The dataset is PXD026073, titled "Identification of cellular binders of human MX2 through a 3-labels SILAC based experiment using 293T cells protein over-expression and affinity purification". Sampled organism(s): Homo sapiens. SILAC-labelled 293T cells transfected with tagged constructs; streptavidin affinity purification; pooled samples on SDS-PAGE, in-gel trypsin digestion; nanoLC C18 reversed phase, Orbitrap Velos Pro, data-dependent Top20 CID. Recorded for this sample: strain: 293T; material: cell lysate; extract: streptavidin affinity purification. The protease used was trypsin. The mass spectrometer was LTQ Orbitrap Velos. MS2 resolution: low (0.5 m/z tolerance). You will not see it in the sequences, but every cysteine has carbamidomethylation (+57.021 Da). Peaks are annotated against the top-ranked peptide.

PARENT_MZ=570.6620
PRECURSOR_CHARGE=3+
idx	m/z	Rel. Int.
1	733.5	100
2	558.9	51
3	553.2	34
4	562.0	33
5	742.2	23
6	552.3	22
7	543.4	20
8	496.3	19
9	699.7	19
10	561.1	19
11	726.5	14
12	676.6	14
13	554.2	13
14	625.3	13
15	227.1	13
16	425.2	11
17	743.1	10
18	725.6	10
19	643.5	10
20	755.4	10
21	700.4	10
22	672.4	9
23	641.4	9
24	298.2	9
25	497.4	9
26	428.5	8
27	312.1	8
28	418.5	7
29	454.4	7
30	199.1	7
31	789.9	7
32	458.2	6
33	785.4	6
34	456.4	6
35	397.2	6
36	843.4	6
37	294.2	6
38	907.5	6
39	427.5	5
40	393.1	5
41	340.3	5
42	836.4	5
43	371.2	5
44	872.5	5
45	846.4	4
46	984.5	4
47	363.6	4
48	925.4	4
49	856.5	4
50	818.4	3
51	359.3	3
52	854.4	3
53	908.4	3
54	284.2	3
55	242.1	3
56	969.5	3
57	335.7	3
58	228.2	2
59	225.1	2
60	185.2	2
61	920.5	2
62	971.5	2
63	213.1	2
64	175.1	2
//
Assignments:
y2 312.1
y3 425.2
y4 496.3
y5 625.3
y6 726.5
y7 854.4
y8 925.4
y13(2+) 742.2
b2 227.1
b3 340.3
b6 672.4
b7 785.4
b8 856.5
b9 984.5
b10(2+) 543.4
b12(2+) 643.5
b13(2+) 699.7
y2-H2O 294.2
y7-H2O 836.4
y8-H2O 907.5
y11-H2O(2+) 641.4
y13-H2O(2+) 733.5
a2 199.1
ID: ILLANFLAQTEALMR[+6.0201]
Confidence in the match: high, 99%
Next best: none
Modified residues: a heavy SILAC label on R15
Formula: C71[13C]6H130N20O21S
Precursor error: +0.0 ppm
Cleavages seen: 10 of 14
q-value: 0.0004
Taxon: Homo sapiens
Neutral mass: 1708.964 Da